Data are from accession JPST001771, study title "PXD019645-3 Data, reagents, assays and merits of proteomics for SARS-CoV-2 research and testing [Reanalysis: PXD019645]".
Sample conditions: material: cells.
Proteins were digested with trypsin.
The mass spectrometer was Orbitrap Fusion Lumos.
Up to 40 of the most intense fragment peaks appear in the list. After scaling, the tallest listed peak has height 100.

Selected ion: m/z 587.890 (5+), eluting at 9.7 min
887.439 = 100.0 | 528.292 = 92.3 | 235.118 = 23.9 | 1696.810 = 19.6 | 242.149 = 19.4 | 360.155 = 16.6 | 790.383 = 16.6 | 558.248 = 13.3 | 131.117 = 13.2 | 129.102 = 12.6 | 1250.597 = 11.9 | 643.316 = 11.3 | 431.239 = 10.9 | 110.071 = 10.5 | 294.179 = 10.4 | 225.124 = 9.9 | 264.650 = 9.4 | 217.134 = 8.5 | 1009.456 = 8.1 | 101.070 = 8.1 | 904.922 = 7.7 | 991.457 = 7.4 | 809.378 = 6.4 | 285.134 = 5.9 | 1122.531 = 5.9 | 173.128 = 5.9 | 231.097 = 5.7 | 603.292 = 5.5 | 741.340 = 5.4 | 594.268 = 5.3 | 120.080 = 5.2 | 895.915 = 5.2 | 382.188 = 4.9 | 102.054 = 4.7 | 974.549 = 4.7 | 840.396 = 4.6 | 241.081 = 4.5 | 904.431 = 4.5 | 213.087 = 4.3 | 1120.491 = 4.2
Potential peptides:
* IQEEAQHLTEAIKEENGQPFDPHFK [90%]
PTMs: none | Elemental formula: C130H195N35O43 | Explained intensity: 75% | Backbone bonds with an ion: 8 of 24 | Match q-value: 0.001 | Measured neutral mass: 2934.414 Da | Order not shown by the fragments: I1-Q2, E3-A11, I12-Q18, F24-K25
Explained peaks: 294.179: y2, 431.239: y3, 528.292: y4, 264.650: y4^2, 643.316: y5, 790.383: y6, 887.439: y7, 242.149: b2, 1250.597: b11, 129.102: y1-H2O, 225.124: b2-NH3, 213.087: internal DP, 231.097: internal TE, 235.118: internal PH, 285.134: internal HF, 360.155: internal PFD, 382.188: internal PHF, 594.268: internal PFDPH, 101.070: immonium Q, 102.054: immonium E, 110.071: immonium H, 120.080: immonium F